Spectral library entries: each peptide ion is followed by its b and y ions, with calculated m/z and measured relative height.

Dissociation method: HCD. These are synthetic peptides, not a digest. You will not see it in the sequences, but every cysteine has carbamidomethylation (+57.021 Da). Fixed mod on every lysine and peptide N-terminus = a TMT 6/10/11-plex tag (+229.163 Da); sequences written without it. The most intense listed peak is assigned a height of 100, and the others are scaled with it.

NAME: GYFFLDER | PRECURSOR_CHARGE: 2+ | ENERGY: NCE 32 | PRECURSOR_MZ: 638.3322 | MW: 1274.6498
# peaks
175.119   21% <y1>
287.192   4% <b1>
304.162   100% <y2>
419.188   2% <y3>
450.255   7% <b2>
597.323   12% <b3>
679.341   2% <y5>
744.392   17% <b4>
826.409   3% <y6>
857.476   8% <b5>
972.503   67% <b6>
989.473   2% <y7>
1101.545   7% <b7>
END

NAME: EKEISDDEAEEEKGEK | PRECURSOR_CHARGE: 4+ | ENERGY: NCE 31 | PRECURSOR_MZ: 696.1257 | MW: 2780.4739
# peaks
376.276   27% <y1>
423.260   39% <b3++>
460.302   40% <y4++>
479.802   45% <b4++>
523.318   20% <b5++>
524.824   35% <y5++>
562.340   20% <y3>
580.832   100% <b6++>
589.345   27% <y6++>
638.345   61% <b7++>
653.866   18% <y7++>
689.385   42% <y8++>
702.867   38% <b8++>
738.385   18% <b9++>
740.721   23% <b13+++>
753.906   55% <y9++>
802.742   19% <b15+++>
802.906   36% <b10++>
808.430   11% <y15+++>
811.420   49% <y10++>
867.428   18% <b11++>
868.933   11% <y11++>
912.449   36% <y12++>
931.949   12% <b12++>
1033.512   13% <y14++>
END

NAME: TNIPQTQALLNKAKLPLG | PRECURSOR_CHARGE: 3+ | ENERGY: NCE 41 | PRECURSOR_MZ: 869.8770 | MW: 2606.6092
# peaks
189.123   3% <y2>
286.176   10% <y3>
331.218   21% <b1>
399.260   4% <y4>
445.261   100% <b2>
558.345   84% <b3>
649.932   5% <y8++>
706.474   3% <y9++>
756.518   7% <y5>
783.456   13% <b5>
798.534   2% <y11++>
827.555   8% <y6>
884.504   12% <b6>
891.038   4% <b12++>
913.087   3% <y13++>
926.556   4% <b13++>
1012.562   6% <b7>
1025.643   6% <y15++>
1083.600   7% <b8>
1184.813   4% <y7>
1196.684   5% <b9>
1298.856   6% <y8>
END